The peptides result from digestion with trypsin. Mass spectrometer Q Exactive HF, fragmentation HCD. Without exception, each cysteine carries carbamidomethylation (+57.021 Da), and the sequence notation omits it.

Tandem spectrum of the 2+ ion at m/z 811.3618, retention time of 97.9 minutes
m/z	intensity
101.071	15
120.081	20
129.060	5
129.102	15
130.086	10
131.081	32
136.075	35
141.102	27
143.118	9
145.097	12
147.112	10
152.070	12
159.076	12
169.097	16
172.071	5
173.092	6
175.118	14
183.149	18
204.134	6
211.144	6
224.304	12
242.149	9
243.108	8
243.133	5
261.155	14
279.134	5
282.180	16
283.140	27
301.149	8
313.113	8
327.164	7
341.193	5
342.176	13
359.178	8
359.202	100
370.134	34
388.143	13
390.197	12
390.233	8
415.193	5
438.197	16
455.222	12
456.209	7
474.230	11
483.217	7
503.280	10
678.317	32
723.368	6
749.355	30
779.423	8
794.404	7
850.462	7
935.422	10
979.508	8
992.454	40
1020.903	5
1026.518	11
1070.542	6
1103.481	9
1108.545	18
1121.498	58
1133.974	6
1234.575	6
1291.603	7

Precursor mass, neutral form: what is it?
That works out to 1620.709 Da: (m/z − 1.00728) × 2.

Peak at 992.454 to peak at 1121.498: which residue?
The step is 129.044; glutamate (E) has residue mass 129.043 and matches it.

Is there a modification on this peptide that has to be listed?
Negative.

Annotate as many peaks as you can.
175.118 y1; 359.202 y3; 474.230 y4; 678.317 y6; 749.355 y7; 992.454 y9; 1121.498 y10; 1234.575 y11; 1291.603 y12; 388.143 b4; 341.193 y3-H2O; 342.176 y3-NH3; 1103.481 y10-H2O; 313.113 b3-H2O; 370.134 b4-H2O; 483.217 b5-H2O; 172.071 internal-NG; 243.133 internal-IE; 120.081 Imm-F

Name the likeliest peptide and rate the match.
ESNGIEGWAGFDPSR (very high)

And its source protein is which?
Cytochrome P450 97B3, chloroplastic (CYP97B3, O23365, Arabidopsis thaliana), residues 485 to 499 (shared; other genes: 2).

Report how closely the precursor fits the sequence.
The m/z should be 811.3657 in theory, so the error is -4.8 ppm.

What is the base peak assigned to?
m/z 359.202 is due to y3, that is, the last 3 residues (PSR), charge 1+.

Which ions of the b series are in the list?
b4.